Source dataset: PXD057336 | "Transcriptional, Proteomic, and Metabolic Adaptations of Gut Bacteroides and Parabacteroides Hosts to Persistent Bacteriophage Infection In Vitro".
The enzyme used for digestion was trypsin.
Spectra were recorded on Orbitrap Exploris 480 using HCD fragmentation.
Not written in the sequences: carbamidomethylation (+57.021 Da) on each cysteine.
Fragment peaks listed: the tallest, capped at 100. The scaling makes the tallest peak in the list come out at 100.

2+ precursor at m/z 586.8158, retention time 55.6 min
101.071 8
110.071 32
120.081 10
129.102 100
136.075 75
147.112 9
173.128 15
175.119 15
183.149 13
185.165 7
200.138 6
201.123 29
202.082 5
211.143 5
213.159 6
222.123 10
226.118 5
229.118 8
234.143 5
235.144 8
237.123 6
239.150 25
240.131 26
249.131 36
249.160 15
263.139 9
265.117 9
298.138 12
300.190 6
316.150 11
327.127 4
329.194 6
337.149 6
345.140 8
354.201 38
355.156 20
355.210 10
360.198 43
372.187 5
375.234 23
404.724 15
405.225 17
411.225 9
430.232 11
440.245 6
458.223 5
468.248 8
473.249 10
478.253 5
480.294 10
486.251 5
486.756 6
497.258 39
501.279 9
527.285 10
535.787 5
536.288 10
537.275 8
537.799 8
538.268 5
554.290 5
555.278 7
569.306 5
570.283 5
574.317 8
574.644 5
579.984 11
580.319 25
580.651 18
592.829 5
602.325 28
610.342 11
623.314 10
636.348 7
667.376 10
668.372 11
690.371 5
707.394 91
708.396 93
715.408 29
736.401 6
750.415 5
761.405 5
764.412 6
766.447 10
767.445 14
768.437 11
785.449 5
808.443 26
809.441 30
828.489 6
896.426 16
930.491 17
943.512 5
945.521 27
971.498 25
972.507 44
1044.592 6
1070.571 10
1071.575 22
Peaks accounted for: y1 175.119; y3 329.194; y5 501.279; y6 602.325; y7 715.408; y8 828.489; y9 943.512; b4 345.140; b5 458.223; b4-H2O 327.127; a2 101.071
ID: AGTDILTATPGR
Probability correct: 90%
Modifications: none; Elemental formula: C49H85N15O18; Monoisotopic mass: 1171.6197 Da; Precursor mass error: -2.3 ppm; Explained intensity: 8%; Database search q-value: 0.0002; Precursor neutral mass: 1171.617 Da; Residues whose order the peaks leave open: A1-T3, A8-T9, P10-G11
Probable second peptide in the scan: QKDLSIVYTPLHGAGR, 3+, precursor 585.66. Ions: y4 360.198; b3 372.187; y5 497.258; y6 610.342; y7 707.394; y8 808.443; y9 971.498; y10 1070.571